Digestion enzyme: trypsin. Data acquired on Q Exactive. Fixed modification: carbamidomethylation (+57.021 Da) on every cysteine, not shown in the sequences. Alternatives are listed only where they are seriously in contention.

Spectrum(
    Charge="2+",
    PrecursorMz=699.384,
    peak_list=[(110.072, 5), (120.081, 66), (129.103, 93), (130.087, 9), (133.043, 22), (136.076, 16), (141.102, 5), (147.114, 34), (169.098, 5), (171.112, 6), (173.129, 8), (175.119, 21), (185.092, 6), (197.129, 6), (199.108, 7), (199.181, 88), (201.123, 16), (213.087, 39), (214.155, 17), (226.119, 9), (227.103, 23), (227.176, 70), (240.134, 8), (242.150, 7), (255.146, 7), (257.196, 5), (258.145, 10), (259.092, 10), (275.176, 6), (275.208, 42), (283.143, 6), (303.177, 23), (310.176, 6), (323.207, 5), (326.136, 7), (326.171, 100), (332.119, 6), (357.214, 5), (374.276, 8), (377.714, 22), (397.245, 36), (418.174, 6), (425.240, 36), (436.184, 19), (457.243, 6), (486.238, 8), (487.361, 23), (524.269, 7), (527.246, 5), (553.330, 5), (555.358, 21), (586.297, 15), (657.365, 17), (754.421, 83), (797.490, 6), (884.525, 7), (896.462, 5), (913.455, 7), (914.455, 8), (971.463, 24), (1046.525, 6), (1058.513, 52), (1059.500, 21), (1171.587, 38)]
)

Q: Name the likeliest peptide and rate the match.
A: LILSGCPPKEQR [secure, 99%]

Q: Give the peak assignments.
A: 133.043 [Imm-C(cam)], 175.119 [y1], 199.181 [a2], 227.176 [b2], 240.134 [int. LSG-H2O], 258.145 [int. LSG], 303.177 [y2], 323.207 [int. PPK], 377.714 [y6++], 418.174 [int. LSGC], 486.238 [y8++], 586.297 [y10++], 657.365 [y5], 754.421 [y6], 914.455 [y7], 971.463 [y8], 1058.513 [y9], 1171.587 [y10]